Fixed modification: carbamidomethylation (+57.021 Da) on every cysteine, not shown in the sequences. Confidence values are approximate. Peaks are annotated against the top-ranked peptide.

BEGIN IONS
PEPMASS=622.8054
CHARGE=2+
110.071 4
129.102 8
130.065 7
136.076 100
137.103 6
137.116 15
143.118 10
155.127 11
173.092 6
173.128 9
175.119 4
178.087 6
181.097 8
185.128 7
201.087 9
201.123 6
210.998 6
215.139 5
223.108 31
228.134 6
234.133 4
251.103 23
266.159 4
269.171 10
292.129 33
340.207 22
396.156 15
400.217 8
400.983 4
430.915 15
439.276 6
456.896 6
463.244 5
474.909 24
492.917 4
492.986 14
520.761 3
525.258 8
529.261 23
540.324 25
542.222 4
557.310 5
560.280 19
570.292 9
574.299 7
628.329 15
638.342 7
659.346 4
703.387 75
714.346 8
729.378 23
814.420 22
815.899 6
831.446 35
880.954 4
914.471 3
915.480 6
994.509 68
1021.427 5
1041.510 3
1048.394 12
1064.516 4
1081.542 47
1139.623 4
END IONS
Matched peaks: 155.13 y(1) +K[+8.0142], 269.17 y(2) +N, 340.21 y(3) +A, 439.28 y(4) +V, 540.32 y(5) +T, 703.39 y(6) +Y, 831.45 y(7) +Q, 994.51 y(8) +Y, 1081.54 y(9) +S, 251.10 b(2) +YS, 542.22 b(4) +YQ, 137.12 y(1)-H2O, 814.42 y(7)-NH3, 1064.52 y(9)-NH3, 396.16 b(3)-H2O, 223.11 a(2), 173.13 TV-CO internal, 201.12 TV internal, 292.13 YQ internal, 136.08 immonium Y
Top hit: YSYQYTVANK[+8.0142] - 0.99
Chemical formula: C51[13C]6H81N11[15N]2O18
Precursor mass error: -0.2 ppm
Intensity explained: 61%
Cleavages seen: 9 of 9
From protein: Endoplasmic reticulum-Golgi intermediate compartment protein 1 (ERGIC1, Q969X5)
Protein positions: 205-214
Observed mass: 1243.596 Da

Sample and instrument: The sample was sourced from Homo sapiens. The sample: strain: Jurkat T cells with heavy-labelled Raji B cells; material: PD-1-OST affinity-purified complexes from cell lysate; extract: Strep-Tactin affinity purification. Cleavage enzyme: trypsin. Mass spectrometer: Orbitrap Fusion Lumos. Peaks come from MaxQuant's processed lists, in which most multiply charged fragments are given as 1+.